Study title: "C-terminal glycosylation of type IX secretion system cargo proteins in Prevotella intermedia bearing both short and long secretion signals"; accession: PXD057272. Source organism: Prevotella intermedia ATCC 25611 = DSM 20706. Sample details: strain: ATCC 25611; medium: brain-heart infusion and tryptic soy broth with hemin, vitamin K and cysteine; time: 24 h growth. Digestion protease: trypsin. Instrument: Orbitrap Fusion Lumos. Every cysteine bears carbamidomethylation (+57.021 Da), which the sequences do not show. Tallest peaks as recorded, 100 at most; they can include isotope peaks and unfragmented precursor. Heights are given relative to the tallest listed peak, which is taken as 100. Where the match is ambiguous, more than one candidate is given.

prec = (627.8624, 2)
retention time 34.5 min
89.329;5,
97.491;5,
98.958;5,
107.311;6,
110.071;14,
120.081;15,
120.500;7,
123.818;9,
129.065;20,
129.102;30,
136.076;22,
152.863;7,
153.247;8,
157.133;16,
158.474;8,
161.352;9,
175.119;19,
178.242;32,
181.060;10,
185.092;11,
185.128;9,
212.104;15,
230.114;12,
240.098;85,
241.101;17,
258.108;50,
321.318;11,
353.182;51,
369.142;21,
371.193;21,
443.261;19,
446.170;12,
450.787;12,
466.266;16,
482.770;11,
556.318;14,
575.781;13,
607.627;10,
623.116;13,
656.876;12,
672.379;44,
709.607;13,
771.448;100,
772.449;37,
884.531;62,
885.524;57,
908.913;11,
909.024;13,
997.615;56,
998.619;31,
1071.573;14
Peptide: QEIIFNHLIK
Probability correct: 0.90
Mods: none
Molecular formula: C59H95N15O15
Mass error: -2.4 ppm
Backbone bonds with an ion: 3 of 9
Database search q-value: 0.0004
Source protein: Uncharacterized protein (PIOMA14_I_0473, A0A0S3UHI0)
Location: 32-41
Neutral mass: 1253.710 Da
Peak assignments:
y6 771.45
y7 884.53
y8 997.62
b2 258.11
b3 371.19
y1-H2O 129.10
b2-H2O 240.10
b3-H2O 353.18
b4-H2O 466.27
a2 230.11
imm H 110.07
imm F 120.08
b2-H2O iso1 241.10
y6 iso1 772.45
y8 iso1 998.62